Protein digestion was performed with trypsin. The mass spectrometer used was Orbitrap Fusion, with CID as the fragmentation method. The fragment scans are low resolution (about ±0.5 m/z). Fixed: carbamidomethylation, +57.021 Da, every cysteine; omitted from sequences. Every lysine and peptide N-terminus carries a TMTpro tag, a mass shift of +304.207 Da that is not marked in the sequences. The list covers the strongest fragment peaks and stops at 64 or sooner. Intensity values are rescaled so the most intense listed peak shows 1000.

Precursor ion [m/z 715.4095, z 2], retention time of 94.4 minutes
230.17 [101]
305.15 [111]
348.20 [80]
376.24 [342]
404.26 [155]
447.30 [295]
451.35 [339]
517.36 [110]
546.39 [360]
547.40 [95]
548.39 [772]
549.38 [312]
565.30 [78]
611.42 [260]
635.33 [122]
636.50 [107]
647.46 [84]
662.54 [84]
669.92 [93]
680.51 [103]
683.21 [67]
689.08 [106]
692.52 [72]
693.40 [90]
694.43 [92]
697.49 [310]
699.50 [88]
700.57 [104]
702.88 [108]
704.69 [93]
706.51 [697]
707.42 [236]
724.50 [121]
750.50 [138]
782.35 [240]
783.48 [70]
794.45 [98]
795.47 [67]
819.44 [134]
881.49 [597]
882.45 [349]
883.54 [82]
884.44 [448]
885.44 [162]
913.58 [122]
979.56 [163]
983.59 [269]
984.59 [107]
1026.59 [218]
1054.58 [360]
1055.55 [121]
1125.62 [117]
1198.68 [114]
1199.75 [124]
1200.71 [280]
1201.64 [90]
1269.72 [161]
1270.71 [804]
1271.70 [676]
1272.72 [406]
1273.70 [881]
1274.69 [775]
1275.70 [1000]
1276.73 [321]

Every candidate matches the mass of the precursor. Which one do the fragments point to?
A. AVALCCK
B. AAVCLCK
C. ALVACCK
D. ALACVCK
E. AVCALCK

B, which is AAVCLCK. Matched b and y fragment ions: 8 for A, 12 for B, 6 for C, 6 for D and 10 for E.

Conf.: 0.99
What each peak is:
451.35: y1+ +K
611.42: y2+ +C
724.50: y3+ +L
884.44: y4+ +C
983.59: y5+ +V
1054.58: y6+ +A
376.24: b1+ +A
447.30: b2+ +A
546.39: b3+ +V
819.44: b5+ +CL
979.56: b6+ +C
348.20: a1+
547.40: b3+ isotope
885.44: y4+ isotope
984.59: y5+ isotope
1055.55: y6+ isotope